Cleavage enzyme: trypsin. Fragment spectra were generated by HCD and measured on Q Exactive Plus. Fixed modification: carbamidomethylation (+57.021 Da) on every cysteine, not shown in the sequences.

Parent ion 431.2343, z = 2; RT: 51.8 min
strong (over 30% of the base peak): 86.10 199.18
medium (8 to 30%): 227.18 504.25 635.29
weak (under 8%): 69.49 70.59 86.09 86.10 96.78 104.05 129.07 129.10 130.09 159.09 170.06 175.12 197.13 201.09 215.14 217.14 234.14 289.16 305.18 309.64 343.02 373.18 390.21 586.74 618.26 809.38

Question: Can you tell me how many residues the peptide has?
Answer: A total of 7 residues.

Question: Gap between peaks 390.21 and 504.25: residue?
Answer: gap=114.04; residue=asparagine (N); residue mass=114.04

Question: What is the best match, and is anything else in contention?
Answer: LIMNTNR (99%)

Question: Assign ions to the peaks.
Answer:
86.10  imm(L/I)
104.05  imm(M)
175.12  y1+
199.18  a2+
227.18  b2+
289.16  y2+
309.64  y5-NH3++
373.18  y3-NH3+
390.21  y3+
504.25  y4+
618.26  y5-NH3+
635.29  y5+

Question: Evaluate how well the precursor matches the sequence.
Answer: Since the calculated m/z is 431.2342, the error works out to +0.3 ppm.